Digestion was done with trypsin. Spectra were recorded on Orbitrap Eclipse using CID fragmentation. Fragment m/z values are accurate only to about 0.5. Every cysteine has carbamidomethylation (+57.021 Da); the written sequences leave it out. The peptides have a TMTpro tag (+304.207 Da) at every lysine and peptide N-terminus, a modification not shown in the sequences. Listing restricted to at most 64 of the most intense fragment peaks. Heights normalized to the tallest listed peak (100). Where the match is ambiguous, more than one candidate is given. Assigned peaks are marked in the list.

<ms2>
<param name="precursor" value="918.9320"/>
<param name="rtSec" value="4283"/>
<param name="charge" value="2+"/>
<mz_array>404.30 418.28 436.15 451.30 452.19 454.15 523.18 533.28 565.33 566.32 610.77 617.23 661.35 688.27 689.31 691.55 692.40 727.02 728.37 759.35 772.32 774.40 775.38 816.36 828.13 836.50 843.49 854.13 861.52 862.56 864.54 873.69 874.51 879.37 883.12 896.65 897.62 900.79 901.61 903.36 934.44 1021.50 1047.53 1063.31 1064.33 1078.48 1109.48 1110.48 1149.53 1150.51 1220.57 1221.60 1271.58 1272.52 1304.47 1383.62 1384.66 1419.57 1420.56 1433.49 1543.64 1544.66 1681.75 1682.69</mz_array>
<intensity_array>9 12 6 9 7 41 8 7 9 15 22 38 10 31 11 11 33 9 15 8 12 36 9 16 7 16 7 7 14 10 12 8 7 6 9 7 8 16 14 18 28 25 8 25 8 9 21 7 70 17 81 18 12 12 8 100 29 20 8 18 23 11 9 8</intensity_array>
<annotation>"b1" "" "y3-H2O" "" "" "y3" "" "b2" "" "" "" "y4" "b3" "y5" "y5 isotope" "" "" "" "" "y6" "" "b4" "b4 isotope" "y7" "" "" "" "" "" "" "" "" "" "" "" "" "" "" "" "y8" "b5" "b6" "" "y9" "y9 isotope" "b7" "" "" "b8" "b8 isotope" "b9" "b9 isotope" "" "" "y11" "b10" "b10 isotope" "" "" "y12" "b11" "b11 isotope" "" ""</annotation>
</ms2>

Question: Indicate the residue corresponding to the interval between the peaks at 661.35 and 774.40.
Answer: gap=113.05; residue=leucine or isoleucine (L/I); residue mass=113.08

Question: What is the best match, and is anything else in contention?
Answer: VEQLCSGAAYCQF 0.99

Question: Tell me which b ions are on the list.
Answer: b1, b2, b3, b4, b5, b6, b7, b8, b9, b10 and b11.